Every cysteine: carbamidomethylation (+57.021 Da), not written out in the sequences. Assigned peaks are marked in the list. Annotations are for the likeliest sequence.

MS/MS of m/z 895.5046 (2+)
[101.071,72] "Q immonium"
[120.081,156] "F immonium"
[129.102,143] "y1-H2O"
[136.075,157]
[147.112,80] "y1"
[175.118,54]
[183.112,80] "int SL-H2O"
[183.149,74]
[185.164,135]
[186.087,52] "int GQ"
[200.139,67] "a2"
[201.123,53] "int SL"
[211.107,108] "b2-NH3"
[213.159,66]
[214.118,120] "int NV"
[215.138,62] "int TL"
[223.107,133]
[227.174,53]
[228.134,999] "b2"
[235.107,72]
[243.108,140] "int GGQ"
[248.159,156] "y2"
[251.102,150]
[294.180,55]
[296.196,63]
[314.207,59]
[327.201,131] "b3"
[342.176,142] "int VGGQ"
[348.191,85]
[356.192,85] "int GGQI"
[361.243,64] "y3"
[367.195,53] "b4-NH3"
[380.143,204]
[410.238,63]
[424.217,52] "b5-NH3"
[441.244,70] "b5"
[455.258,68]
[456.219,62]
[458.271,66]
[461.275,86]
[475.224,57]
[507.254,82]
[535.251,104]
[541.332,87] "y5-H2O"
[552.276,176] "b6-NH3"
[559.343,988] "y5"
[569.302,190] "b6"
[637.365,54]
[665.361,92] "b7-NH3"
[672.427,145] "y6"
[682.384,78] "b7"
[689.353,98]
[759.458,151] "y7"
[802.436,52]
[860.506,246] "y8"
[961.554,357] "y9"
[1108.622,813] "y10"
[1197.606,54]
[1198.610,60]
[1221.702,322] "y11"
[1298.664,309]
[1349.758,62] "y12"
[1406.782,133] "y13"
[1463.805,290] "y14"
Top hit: LNVGGQIFTTSLPTLTK
P(correct): 99%
Modified residues: none
Elemental formula: C81H136N20O25
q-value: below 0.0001
From protein: Uncharacterized protein LOC116288713 (LOC116288713, A0A6P8H7G0)

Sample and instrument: Species sampled: Actinia fragacea. The sample: material: nematocysts; extract: SDT buffer protein extract, trypsin digest. The digesting enzyme was trypsin. These spectra were measured on Q Exactive HF.